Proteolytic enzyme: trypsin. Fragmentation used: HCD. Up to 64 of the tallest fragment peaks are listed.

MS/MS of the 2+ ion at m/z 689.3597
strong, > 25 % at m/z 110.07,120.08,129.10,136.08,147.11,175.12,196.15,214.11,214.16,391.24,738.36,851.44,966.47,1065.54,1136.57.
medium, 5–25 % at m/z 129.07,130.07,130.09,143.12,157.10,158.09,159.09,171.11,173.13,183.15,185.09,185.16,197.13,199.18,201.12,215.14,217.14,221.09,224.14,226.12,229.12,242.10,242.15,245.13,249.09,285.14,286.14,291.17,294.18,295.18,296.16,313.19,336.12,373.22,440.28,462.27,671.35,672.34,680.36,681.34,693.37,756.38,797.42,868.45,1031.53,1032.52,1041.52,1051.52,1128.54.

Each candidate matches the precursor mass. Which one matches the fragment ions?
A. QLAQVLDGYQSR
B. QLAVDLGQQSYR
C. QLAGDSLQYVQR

B fits best. b and y ions that find a matching peak: 5 for A, 9 for B and 6 for C.

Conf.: 99%
Assignments: y8 966.47 | y10 1136.57 | y1 175.12 | immonium Y 136.08 | y6 738.36 | y7 851.44 | a2 214.16 | y9 1065.54 | b2 242.15 | b2-H2O 224.14 | precursor-H2O²⁺ 680.36 | b3 313.19 | int. AVD 286.14 | b3-H2O 295.18 | b3-NH3 296.16 | y5 681.34 | y1-NH3 158.09